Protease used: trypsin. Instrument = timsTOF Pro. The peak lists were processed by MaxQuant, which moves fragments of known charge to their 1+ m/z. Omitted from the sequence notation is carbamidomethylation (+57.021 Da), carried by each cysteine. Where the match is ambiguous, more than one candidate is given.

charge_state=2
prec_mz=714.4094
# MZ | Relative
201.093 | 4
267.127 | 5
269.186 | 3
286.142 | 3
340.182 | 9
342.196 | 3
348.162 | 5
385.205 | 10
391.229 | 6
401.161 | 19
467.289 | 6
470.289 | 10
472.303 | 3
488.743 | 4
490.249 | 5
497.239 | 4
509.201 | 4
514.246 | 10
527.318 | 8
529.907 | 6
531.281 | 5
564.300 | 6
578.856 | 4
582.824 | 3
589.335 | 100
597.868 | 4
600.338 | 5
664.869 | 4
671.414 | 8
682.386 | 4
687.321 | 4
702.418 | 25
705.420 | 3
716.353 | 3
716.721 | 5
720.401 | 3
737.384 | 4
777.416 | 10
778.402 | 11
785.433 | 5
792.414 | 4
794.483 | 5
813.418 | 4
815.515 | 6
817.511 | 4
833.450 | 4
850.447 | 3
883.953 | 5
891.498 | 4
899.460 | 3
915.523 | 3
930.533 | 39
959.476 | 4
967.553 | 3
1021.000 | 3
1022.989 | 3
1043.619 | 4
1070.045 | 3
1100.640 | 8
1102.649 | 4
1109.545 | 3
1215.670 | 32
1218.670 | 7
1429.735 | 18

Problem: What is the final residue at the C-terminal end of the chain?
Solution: Lysine, written K.

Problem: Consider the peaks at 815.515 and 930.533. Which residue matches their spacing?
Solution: Gap 115.018: aspartate (D), residue mass 115.027.

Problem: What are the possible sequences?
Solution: VIDGLDLLPTMLK (0.99)

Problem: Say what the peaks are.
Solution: y5 = 589.34, y8 = 930.53, y11 = 1215.67, y6 = 702.42, b4 = 385.21, y10 = 1100.64, y7 = 815.52, y12^2 = 664.87, y9 = 1043.62, IDG internal = 286.14, parent-H2O^2 = 705.42

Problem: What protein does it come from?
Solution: N-acetylgalactosamine-6-sulfatase (Galns, Q571E4), residues 360 to 372.

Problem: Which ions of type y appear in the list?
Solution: y5, y6, y7, y8, y9, y10, y11 and y12.

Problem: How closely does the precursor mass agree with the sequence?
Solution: Computed m/z 714.4125, giving -4.4 ppm error.

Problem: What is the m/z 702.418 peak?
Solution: The peak at m/z 702.418 belongs to y6, i.e. the last 6 residues (LPTMLK), charge 1+.